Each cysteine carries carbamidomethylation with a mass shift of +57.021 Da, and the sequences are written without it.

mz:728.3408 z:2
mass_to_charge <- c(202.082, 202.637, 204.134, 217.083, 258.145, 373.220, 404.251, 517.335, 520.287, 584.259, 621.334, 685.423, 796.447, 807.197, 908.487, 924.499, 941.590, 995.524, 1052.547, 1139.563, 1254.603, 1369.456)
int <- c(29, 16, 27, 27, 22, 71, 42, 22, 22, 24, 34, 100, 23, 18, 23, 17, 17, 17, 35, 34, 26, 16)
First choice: NSDSGSSK[Lactyl]TFPTR
Certainty: 0.90
Mods: lactylation on K8; Backbone bonds with an ion: 8 of 12; Protein: Pumilio homolog 3 (PUM3, Q15397); Protein positions: 26-38; Organism: Homo sapiens
Identified fragments:
373.220	y3 +PTR
520.287	y4 +F
621.334	y5 +T
908.487	y7 +SK[Lactyl]
995.524	y8 +S
1052.547	y9 +G
1139.563	y10 +S
1254.603	y11 +D
202.082	b2 +NS

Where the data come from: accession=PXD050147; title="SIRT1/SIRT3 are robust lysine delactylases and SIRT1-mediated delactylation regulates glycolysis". The sample originates from Homo sapiens. Sample details: strain: HepG2; material: cells; health: hepatoblastoma; genotype: wild type; extract: lysine lactylation peptide enrichment (pan anti-Kla). Proteolytic enzyme: trypsin. MS instrument: Q Exactive HF | fragmentation: HCD.